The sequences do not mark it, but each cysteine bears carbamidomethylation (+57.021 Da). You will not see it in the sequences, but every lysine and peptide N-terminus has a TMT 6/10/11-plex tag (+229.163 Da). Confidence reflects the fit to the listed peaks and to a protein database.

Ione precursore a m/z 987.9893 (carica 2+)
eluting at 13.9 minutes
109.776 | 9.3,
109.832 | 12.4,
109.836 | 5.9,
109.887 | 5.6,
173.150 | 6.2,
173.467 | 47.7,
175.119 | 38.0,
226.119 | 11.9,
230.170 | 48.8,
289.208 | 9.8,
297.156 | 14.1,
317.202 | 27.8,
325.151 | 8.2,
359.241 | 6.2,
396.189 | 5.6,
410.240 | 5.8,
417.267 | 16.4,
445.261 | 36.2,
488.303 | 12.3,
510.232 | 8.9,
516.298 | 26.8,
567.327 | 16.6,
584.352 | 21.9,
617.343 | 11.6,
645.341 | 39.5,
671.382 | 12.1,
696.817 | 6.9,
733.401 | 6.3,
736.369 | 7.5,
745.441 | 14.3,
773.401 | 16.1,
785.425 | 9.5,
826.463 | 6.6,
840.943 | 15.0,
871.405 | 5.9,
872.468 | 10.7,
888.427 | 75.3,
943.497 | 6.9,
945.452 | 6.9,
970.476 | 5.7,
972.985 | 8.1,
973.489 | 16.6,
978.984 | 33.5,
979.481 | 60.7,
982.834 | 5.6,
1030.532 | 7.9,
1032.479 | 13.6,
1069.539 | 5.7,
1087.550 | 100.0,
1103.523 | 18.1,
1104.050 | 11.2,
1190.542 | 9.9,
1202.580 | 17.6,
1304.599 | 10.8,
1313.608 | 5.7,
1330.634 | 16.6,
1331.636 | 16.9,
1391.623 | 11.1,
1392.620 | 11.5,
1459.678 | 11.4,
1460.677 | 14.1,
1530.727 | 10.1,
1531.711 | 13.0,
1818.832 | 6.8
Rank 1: SQAEQDGSASNSPQALR [99%]
Mods: only the fixed ones; Chemical formula: C76[13C]4H132N25[15N]O32; Mass error: +1.8 ppm; Intensity explained: 79%; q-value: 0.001; Source protein: Exocyst complex component Sec8 (CTHT_0061930, G0SE01); Position in protein: 724-740; Species: Chaetomium thermophilum
Identified fragments: 175.119: y1 | 226.119: PQ internal | 230.170: tag ion | 289.208: a1 | 297.156: PQA internal | 317.202: b1 | 359.241: y3 | 410.240: PQAL internal | 417.267: a2 | 445.261: b2 | 488.303: a3 | 516.298: b3 | 567.327: y5-NH3 | 584.352: y5 | 617.343: a4 | 645.341: b4 | 671.382: y6 | 773.401: b5 | 785.425: y7 | 871.405: b6-NH3 | 872.468: y8 | 888.427: b6 | 943.497: y9 | 945.452: b7 | 978.984: precursor-H2O^2+ | 979.481: precursor-NH3^2+ | 1030.532: y10 | 1032.479: b8 | 1069.539: y11-H2O | 1087.550: y11 | 1103.523: b9 | 1190.542: b10 | 1202.580: y12 | 1304.599: b11 | 1313.608: y13-NH3 | 1330.634: y13 | 1331.636: y13 M+1 | 1391.623: b12 | 1392.620: b12 M+1 | 1459.678: y14 | 1460.677: y14 M+1 | 1530.727: y15

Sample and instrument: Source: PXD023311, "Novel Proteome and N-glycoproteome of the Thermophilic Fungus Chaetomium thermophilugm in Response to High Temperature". The specimen is from Thermochaetoides thermophila. The sample: strain: CGMCC 3.17990; material: mycelium; medium: CCM medium; time: 3 days growth; temperature: 30, 50 and 55 °C mixed in one TMT set; fraction: 1. Cleavage enzyme: trypsin. Acquisition details: instrument Q Exactive Plus, fragmentation HCD.